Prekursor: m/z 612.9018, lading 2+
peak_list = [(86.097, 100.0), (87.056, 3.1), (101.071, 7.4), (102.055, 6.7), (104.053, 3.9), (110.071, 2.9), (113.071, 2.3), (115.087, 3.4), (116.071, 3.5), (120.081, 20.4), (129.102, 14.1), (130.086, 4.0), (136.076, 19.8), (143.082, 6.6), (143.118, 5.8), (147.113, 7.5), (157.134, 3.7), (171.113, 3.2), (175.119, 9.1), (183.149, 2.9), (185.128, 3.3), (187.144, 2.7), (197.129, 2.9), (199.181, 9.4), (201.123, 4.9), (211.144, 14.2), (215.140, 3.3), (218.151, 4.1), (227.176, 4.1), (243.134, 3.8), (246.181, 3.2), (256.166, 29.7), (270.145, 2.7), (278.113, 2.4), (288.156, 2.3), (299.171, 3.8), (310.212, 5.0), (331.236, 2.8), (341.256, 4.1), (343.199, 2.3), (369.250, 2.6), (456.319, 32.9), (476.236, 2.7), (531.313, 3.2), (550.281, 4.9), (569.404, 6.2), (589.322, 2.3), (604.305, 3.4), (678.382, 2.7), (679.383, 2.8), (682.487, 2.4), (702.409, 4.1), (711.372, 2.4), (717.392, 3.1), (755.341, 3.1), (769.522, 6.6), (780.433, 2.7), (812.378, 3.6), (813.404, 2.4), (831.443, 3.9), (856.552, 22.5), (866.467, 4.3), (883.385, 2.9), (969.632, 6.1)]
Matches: {"AALISSIIPLVK": 0.99}
Mods: none | Matched intensity: 64% | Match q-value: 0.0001
Marked peaks: 86.097 is L/I immonium | 115.087 is a2 | 129.102 is y1-18 | 130.086 is y1-17 | 143.082 is b2 | 147.113 is y1 | 157.134 is int. AL-28 | 183.149 is int. IP-28 | 185.128 is int. AL | 199.181 is int. LI-28 | 201.123 is int. IS | 211.144 is int. IP | 227.176 is int. LI | 246.181 is y2 | 256.166 is b3 | 270.145 is int. ISS-18 | 288.156 is int. ISS | 310.212 is int. PLV | 341.256 is y3-18 | 369.250 is b4 | 456.319 is y4 | 569.404 is y5 | 682.487 is y6 | 769.522 is y7 | 856.552 is y8 | 969.632 is y9
Probable co-eluting peptide: QKELTEYLELLEEAK (3+, m/z 612.66): 218.151 is y2 | 476.236 is y4 | 589.322 is y5 | 702.409 is y6 | 831.443 is y7

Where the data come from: This sample is of Maribacter sp. MAR_2009_72 origin. Experimental condition: strain: MAR_2009_72 (DSM 29384); material: cells; medium: HaHa_100V with 0.3 g/L casamino acids; treatment: galactose; dose: 2 g/L; time: harvest at OD600 0.25. Protease for the digest: trypsin. For these measurements the instrument was Q Exactive HF and fragmentation was done by HCD.